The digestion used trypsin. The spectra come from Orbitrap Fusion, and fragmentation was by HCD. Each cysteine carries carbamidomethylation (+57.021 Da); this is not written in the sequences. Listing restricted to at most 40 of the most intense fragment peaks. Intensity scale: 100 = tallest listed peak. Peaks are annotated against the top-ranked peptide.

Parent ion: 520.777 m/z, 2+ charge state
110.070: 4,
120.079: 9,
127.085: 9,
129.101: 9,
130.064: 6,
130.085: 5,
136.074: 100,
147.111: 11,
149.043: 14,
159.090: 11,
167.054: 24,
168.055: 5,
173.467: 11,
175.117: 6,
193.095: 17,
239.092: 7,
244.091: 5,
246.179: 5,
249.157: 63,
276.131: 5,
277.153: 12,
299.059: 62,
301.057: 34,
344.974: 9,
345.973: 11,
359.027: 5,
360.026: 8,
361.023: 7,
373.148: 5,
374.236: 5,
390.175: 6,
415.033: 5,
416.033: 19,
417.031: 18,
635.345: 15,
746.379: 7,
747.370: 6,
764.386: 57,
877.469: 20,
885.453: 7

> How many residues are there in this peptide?
It has 8 residues.

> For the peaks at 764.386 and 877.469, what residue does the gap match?
The spacing comes out at 113.083. That corresponds to leucine or isoleucine (L/I), residue mass 113.084.

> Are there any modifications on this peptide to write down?
No.

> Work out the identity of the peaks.
mz,ion
120.079,imm(F)
129.101,y1-H2O
130.085,y1-NH3
136.074,imm(Y)
147.111,y1
244.091,internal EN
246.179,y2
249.157,a2
276.131,internal FQ
277.153,b2
374.236,y3
390.175,internal NFQ
635.345,y5
746.379,y6-H2O
764.386,y6
877.469,y7

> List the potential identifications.
YLENFQVK
Probability correct: 90%
Next best: none

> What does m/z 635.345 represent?
The ion y5 accounts for m/z 635.345: the last 5 residues (NFQVK), charge 1+.

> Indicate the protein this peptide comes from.
Sulfotransferase 2B1 (H4Q32_017242, A0ABQ8LXE8), residues 27 to 34; it is shared, with other genes numbering 3.

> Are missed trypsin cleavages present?
None were missed.

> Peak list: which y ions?
y1, y2, y3, y5, y6 and y7.